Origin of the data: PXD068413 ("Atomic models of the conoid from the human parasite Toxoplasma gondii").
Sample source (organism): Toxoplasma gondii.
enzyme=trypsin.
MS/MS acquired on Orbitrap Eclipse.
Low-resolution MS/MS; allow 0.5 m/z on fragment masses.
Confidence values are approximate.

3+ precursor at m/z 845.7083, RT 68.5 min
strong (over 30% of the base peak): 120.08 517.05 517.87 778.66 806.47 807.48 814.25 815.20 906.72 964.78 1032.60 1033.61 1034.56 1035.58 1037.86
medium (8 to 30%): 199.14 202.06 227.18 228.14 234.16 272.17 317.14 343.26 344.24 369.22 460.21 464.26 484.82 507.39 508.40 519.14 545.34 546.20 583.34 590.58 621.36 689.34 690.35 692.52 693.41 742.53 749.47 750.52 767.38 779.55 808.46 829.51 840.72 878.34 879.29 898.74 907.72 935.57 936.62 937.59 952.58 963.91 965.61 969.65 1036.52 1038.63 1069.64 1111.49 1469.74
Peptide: INTQYSNM(ox)VSDSFPEGGFSDAPR [highly likely, 90%]
Modifications: oxidation on M8; Formula: C108H159N29O40S; Calculated mass: 2534.1020 Da; Precursor mass error: +0.4 ppm; Explained intensity: 27%; Source protein: Uncharacterized protein (TGME49_223040, S8FBB2); Residues: 95-117; Taxon: Toxoplasma gondii; Order not shown by the fragments: I1-S12, S19-D20, P22-R23
Labelled peaks: 272.17 = y2, 343.26 = y3, 545.34 = y5, 692.52 = y6, 749.47 = y7, 806.47 = y8, 935.57 = y9, 1032.60 = y10, 517.05 = y10++, 590.58 = y11++, 689.34 = b6-H2O, 690.35 = b6-NH3, 120.08 = F immonium, 750.52 = y7 isotope